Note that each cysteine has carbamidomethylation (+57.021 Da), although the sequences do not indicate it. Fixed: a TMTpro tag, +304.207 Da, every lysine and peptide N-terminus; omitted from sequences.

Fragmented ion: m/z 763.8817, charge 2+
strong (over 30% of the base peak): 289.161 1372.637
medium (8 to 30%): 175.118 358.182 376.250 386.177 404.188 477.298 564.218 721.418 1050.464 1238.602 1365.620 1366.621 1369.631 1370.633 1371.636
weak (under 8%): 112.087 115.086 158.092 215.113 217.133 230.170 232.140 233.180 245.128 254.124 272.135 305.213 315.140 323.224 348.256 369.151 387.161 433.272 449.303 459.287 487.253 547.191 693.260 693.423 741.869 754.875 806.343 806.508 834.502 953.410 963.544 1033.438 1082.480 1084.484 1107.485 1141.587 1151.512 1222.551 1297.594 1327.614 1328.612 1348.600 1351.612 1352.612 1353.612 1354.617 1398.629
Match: ATPFIECN(deam)GGR - confident, 99%
Modifications: deamidation on N8
Chemical formula: C59[13C]7H104N16[15N]2O21S
Calculated monoisotopic mass: 1525.7520 Da
Intensity explained: 60%
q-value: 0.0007
Protein's organism: Homo sapiens
Neutral mass: 1525.749 Da
Residues whose order the peaks leave open: none
Assigned peaks: 112.087 imm R-NH3, 158.092 y1-NH3, 175.118 y1, 215.113 y2-NH3, 217.133 int PF-CO, 232.140 y2, 245.128 int PF, 272.135 y3-NH3, 289.161 y3, 305.213 tag ion, 348.256 a1, 376.250 b1, 386.177 y4-H2O, 387.161 y4-NH3, 404.188 y4, 449.303 a2, 459.287 b2-H2O, 477.298 b2, 487.253 int PFIE, 547.191 y5-NH3, 564.218 y5, 693.260 y6, 693.423 a4, 721.418 b4, 754.875 parent-H2O(2+), 806.343 y7, 806.508 a5, 834.502 b5, 953.410 y8, 963.544 b6, 1033.438 y9-NH3, 1050.464 y9, 1151.512 y10, 1238.602 b8

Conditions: This one is from Homo sapiens. Proteolysis was carried out with trypsin. How were the spectra acquired? On Orbitrap Exploris 480, using HCD.